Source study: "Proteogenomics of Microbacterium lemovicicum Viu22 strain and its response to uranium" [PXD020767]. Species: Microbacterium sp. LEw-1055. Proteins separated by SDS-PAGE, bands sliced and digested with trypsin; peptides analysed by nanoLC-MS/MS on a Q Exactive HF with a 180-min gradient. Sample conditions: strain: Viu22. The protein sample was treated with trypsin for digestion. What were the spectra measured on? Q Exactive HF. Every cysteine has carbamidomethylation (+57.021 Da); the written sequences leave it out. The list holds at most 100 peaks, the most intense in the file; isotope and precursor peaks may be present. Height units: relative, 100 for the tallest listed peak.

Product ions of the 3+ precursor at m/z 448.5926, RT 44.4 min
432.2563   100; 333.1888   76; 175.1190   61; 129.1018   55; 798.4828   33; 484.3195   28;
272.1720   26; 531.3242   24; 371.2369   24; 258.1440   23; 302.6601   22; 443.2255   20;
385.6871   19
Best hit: SGIIKDGAAVVSAR (90%)
PTMs: none; Elemental formula: C57H102N18O19; Monoisotopic mass: 1342.7569 Da; Intensity explained: 56%; Measured neutral mass: 1342.756 Da; Residues whose order the peaks leave open: S1-I3, I4-A9, S12-A13
Labelled peaks: 175.1190 y1, 258.1440 b3, 333.1888 y3, 432.2563 y4, 531.3242 y5